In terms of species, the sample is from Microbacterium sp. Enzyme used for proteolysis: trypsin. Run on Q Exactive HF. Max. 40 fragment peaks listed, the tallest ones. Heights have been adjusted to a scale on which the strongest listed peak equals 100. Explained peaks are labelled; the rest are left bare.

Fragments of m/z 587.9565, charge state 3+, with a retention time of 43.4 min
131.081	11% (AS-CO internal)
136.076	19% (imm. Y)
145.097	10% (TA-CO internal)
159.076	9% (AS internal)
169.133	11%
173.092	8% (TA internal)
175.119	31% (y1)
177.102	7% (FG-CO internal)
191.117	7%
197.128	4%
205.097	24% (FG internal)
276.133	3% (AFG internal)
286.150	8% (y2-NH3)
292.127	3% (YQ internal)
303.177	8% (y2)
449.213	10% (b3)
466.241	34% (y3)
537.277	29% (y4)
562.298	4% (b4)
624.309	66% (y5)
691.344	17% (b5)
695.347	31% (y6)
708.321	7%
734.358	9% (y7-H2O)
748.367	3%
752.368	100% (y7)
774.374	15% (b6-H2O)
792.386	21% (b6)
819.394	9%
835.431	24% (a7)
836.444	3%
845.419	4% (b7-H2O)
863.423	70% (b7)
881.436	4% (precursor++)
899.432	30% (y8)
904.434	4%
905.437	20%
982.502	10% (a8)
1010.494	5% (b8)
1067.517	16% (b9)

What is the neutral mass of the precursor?
Evaluating 3 × (m/z − 1.00728) gives 1760.848 Da.

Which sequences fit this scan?
YRELETAFGASAYQR (0.99)